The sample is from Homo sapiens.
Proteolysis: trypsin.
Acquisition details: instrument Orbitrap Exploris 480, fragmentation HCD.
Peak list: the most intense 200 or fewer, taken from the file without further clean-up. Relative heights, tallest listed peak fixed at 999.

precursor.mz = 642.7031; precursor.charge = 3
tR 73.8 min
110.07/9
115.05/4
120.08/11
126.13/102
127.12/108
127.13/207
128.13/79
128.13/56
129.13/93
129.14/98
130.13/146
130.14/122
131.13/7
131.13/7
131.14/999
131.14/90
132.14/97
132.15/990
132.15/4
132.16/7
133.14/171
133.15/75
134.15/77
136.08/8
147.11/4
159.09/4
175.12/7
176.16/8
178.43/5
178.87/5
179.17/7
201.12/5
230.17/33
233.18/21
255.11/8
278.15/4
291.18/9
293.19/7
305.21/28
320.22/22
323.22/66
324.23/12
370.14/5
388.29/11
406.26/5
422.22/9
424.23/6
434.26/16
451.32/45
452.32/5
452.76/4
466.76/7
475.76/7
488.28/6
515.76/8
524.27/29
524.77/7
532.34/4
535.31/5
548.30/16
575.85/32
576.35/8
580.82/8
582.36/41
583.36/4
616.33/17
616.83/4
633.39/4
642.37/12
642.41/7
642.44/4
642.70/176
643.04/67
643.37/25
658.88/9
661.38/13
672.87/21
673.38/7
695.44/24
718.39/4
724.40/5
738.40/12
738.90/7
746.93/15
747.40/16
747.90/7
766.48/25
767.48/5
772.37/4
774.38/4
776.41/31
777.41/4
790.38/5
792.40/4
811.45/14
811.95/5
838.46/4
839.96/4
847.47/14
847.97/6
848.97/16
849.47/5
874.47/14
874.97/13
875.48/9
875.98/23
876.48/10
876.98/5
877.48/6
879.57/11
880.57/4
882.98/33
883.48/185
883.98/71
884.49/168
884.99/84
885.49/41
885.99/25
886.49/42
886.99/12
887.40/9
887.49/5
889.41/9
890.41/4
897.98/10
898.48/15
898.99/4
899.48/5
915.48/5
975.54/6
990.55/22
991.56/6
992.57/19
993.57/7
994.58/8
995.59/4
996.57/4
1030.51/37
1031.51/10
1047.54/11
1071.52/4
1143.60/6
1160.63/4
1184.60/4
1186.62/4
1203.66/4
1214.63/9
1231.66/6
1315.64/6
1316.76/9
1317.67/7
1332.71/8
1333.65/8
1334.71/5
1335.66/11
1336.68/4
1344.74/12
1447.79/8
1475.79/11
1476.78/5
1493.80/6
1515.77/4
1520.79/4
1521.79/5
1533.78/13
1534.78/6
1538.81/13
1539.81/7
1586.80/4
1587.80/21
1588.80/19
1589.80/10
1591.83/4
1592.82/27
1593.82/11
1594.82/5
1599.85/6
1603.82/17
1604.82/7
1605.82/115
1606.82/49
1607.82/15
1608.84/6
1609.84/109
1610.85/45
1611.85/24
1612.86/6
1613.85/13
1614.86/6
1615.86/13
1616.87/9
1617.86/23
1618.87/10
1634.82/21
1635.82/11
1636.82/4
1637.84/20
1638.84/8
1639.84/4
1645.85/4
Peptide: [+304.2071]-ENLDRDIALMK[+304.2071]
Certainty: high, 99%
Modified residues: a TMTpro tag on the N-terminus and a TMTpro tag on K11 | Elemental formula: C71[13C]14H146N18[15N]4O25S | Matched intensity: 68% | Cleavages seen: 10 of 10 | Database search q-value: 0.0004 | From protein: Prothrombin (F2, P00734) | Species: Homo sapiens | Measured neutral mass: 1925.087 Da
Peak assignments:
131.14,reporter
132.15,reporter
127.13,reporter
642.70,precursor+++
133.14,reporter
130.13,reporter
130.14,reporter
127.12,reporter
126.13,reporter
129.14,reporter
132.14,reporter
129.13,reporter
131.14,reporter
128.13,reporter
134.15,reporter
133.15,reporter
643.04,precursor+++ iso1
128.13,reporter
451.32,y1
582.36,y2
1030.51,b6-NH3
575.85,y7++
776.41,b4
524.27,b6++
305.21,whole tag
643.37,precursor+++ iso2
766.48,y4
695.44,y3
672.87,b9++
616.33,b8++
434.26,b1
548.30,b2
746.93,y10++
661.38,b3
1344.74,b9
738.40,b10++
1047.54,b6
879.57,y5
1475.79,b10
1031.51,b6-NH3 iso1
1316.76,a9
1214.63,b8-NH3
576.35,y7++ iso1
1447.79,a10
994.58,y6
515.76,b6-NH3++
580.82,b7++
524.77,b6++ iso1
673.38,b9++ iso1
466.76,b5++
131.13,reporter
738.90,b10++ iso1
1231.66,b8
1143.60,b7-NH3
452.32,y1 iso1
767.48,y4 iso1
1476.78,b10 iso1
915.48,b5-NH3
406.26,a1
777.41,b4 iso1
132.15,reporter
616.83,b8++ iso1
633.39,a3
583.36,y2 iso1
995.59,y6 iso1
1203.66,a8
1160.63,b7
880.57,y5 iso1